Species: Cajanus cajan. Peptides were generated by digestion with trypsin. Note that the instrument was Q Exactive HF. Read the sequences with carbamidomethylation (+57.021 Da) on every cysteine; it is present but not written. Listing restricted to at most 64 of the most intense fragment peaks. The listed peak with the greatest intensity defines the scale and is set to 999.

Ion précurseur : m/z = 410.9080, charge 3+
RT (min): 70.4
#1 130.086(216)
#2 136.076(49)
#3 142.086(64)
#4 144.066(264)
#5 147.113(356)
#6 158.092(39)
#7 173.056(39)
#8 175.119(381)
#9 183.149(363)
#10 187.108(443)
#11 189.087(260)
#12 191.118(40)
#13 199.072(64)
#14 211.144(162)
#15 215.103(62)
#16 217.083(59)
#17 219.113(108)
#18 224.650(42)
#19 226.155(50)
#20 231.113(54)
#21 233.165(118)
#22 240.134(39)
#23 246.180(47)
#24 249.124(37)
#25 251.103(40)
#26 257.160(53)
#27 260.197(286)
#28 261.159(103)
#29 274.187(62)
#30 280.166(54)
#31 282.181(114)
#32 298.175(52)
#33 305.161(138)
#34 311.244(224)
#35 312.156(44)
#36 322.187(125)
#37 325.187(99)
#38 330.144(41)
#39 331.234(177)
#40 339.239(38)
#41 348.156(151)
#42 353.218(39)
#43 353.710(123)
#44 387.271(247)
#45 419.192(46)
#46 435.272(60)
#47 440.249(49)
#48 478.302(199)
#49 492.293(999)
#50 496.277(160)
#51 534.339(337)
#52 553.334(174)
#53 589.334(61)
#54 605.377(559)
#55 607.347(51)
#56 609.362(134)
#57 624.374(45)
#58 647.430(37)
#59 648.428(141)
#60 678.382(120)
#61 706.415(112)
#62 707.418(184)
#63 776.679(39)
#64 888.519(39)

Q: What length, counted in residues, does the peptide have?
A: It has 11 residues.

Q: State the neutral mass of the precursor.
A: It is 1229.702 Da, since (m/z − 1.00728) × 3 gives that value.

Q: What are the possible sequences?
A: {"DVKPIAEFALK": "99%"}

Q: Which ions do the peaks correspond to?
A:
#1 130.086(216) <y1-NH3>
#2 136.076(49) <unassigned>
#3 142.086(64) <unassigned>
#4 144.066(264) <unassigned>
#5 147.113(356) <y1>
#6 158.092(39) <unassigned>
#7 173.056(39) <unassigned>
#8 175.119(381) <unassigned>
#9 183.149(363) <unassigned>
#10 187.108(443) <a2>
#11 189.087(260) <unassigned>
#12 191.118(40) <unassigned>
#13 199.072(64) <unassigned>
#14 211.144(162) <unassigned>
#15 215.103(62) <b2>
#16 217.083(59) <unassigned>
#17 219.113(108) <unassigned>
#18 224.650(42) <unassigned>
#19 226.155(50) <unassigned>
#20 231.113(54) <unassigned>
#21 233.165(118) <unassigned>
#22 240.134(39) <unassigned>
#23 246.180(47) <unassigned>
#24 249.124(37) <unassigned>
#25 251.103(40) <unassigned>
#26 257.160(53) <unassigned>
#27 260.197(286) <y2>
#28 261.159(103) <unassigned>
#29 274.187(62) <unassigned>
#30 280.166(54) <unassigned>
#31 282.181(114) <int(PIA)>
#32 298.175(52) <unassigned>
#33 305.161(138) <unassigned>
#34 311.244(224) <unassigned>
#35 312.156(44) <unassigned>
#36 322.187(125) <unassigned>
#37 325.187(99) <b3-H2O>
#38 330.144(41) <int(AEF-H2O)>
#39 331.234(177) <y3>
#40 339.239(38) <int(KPI)>
#41 348.156(151) <int(AEF)>
#42 353.218(39) <unassigned>
#43 353.710(123) <unassigned>
#44 387.271(247) <unassigned>
#45 419.192(46) <int(AEFA)>
#46 435.272(60) <unassigned>
#47 440.249(49) <b4>
#48 478.302(199) <y4>
#49 492.293(999) <unassigned>
#50 496.277(160) <unassigned>
#51 534.339(337) <unassigned>
#52 553.334(174) <b5>
#53 589.334(61) <y5-H2O>
#54 605.377(559) <unassigned>
#55 607.347(51) <y5>
#56 609.362(134) <unassigned>
#57 624.374(45) <b6>
#58 647.430(37) <unassigned>
#59 648.428(141) <unassigned>
#60 678.382(120) <y6>
#61 706.415(112) <unassigned>
#62 707.418(184) <unassigned>
#63 776.679(39) <unassigned>
#64 888.519(39) <y8>

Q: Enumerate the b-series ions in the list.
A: b2, b4, b5 and b6.

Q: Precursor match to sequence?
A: Referenced to the computed m/z of 410.9079, the error is +0.2 ppm.

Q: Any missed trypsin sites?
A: No.